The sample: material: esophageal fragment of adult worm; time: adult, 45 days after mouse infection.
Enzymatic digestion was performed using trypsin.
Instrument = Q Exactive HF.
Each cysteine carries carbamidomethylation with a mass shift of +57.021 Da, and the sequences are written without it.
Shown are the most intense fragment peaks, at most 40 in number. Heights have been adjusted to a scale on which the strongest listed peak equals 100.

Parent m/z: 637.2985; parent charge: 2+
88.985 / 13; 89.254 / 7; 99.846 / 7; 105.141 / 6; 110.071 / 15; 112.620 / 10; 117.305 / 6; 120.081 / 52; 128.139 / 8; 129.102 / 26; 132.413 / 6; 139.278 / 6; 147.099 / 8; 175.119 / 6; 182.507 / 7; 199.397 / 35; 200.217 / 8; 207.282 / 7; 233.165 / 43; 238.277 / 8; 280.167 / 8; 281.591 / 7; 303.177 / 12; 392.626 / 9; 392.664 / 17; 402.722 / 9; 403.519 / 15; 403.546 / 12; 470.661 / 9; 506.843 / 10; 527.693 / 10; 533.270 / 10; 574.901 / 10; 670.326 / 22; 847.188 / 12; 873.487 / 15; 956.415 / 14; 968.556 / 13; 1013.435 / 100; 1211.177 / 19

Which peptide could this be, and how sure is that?
1) FLGGNDHTEQR [secure]

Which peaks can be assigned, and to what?
immonium H 110.071
immonium F 120.081
y1 175.119
a2 233.165
y2 303.177
y4 533.270
y5 670.326
y8 956.415
y9 1013.435